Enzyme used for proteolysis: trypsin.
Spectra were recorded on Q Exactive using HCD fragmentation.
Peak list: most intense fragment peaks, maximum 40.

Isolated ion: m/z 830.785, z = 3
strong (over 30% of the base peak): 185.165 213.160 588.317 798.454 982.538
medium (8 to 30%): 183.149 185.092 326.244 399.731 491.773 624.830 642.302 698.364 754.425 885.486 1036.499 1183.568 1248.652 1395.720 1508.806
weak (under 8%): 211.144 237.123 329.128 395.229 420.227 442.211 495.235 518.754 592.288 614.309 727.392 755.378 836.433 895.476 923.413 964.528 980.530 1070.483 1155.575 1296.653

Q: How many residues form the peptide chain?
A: Residues: 21.

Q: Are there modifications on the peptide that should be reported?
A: Yes. Present: carbamidomethylation on C19.

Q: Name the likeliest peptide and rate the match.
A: VIIYQHPPWNFIPSPLPAC[Carbamidomethyl]IK
Confidence: 99%

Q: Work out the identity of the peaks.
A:
| m/z | ion |
|---|---|
| 420.227 | y3 |
| 588.317 | y5 |
| 798.454 | y7 |
| 399.731 | y7(2+) |
| 885.486 | y8 |
| 982.538 | y9 |
| 491.773 | y9(2+) |
| 213.160 | b2 |
| 326.244 | b3 |
| 754.425 | b6 |
| 1248.652 | b10 |
| 624.830 | b10(2+) |
| 1395.720 | b11 |
| 698.364 | b11(2+) |
| 1508.806 | b12 |
| 895.476 | b15(2+) |
| 964.528 | y9-H2O |
| 185.165 | a2 |
| 183.149 | int. IP-CO |
| 185.092 | int. PS |
| 211.144 | int. IP |
| 329.128 | int. PAC[Carbamidomethyl] |
| 395.229 | int. IPSP |
| 442.211 | int. LPAC[Carbamidomethyl] |
| 495.235 | int. PPWN |
| 642.302 | int. PPWNF |

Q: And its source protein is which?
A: Failed axon connections protein (PLOB_00025530, A0ABN8NQE3), residues 76 to 96.